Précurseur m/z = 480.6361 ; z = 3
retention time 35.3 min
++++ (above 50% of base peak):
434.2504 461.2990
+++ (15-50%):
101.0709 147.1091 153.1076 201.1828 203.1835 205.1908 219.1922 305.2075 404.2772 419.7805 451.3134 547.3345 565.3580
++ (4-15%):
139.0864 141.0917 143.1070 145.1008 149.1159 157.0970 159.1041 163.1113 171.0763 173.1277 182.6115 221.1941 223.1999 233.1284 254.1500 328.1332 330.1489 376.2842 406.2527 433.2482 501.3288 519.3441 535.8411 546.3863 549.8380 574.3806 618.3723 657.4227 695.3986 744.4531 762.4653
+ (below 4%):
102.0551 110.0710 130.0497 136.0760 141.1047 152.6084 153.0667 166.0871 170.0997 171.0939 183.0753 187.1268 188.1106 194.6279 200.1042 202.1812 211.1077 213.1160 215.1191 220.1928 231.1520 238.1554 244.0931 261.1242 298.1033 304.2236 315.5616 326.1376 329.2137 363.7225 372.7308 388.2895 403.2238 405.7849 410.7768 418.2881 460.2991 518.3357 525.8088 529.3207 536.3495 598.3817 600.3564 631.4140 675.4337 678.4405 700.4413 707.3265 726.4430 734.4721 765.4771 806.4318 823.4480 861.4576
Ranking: {"[iTRAQ8plex]-VGITSINK[iTRAQ8plex]": "near certain"}
PTMs: an iTRAQ 8-plex tag on the N-terminus and an iTRAQ 8-plex tag on K8
Formula: C50[13C]14H114N16[15N]2O18
Theoretical neutral mass: 1438.8969 Da
Explained intensity: 22%
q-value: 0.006
Observed mass: 1438.886 Da
Residues the ladder does not order: none
Peak annotations:
ion	m/z
a1	376.2842
b1	404.2772
y1	451.3134
b2	461.2990
a3	546.3863
y2	565.3580
b3	574.3806
b4-H2O	657.4227
b4	675.4337
y3	678.4405
b5-H2O	744.4531
b5	762.4653
y4	765.4771

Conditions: The sample is from Capra hircus. Conditions of this sample: strain: Anhui white goat; material: ovary; itraq mix: prepubertal and pubertal ovaries. The digesting enzyme was trypsin. Acquired on Q Exactive HF.